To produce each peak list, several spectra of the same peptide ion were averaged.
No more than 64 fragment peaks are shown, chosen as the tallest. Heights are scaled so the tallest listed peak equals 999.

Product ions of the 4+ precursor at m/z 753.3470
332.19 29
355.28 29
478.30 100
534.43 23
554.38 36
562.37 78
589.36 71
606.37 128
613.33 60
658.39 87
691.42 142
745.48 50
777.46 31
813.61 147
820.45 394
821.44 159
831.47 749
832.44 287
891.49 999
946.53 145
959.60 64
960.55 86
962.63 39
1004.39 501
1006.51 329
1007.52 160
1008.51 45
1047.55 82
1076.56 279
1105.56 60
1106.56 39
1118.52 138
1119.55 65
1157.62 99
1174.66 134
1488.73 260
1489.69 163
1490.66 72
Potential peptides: {"ERFEEEALAVPNHPSSVGDDPQQDESK": 0.98}
Elemental formula: C126H192N36O50
Calculated monoisotopic mass: 3009.3588 Da
Matched intensity: 78%
Order taken from the database: E1-E4, A9-V10, P11-N12, P14-V17, G18-D19, P21-Q22, D24-K27
Peak labels:
478.30: y_4+
534.43: a_4+
562.37: b_4+
589.36: y_5-NH3+
606.37: y_5+
613.33: y_17+++
691.42: b_5+
813.61: y_15++
820.45: b_6+
821.44: b_6+ isotope
831.47: y_7+
832.44: y_7+ isotope
891.49: b_7+
946.53: y_8+
959.60: y_18-H2O++
1004.39: y_19++
1047.55: a_9+
1118.52: y_10+
1119.55: y_10+ isotope
1157.62: b_10-NH3+
1174.66: b_10+
1488.73: y_14+
1489.69: y_14+ isotope

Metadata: The origin of the sample is Zea mays. Note that fragmentation was by HCD. Low-resolution MS/MS; allow 0.5 m/z on fragment masses.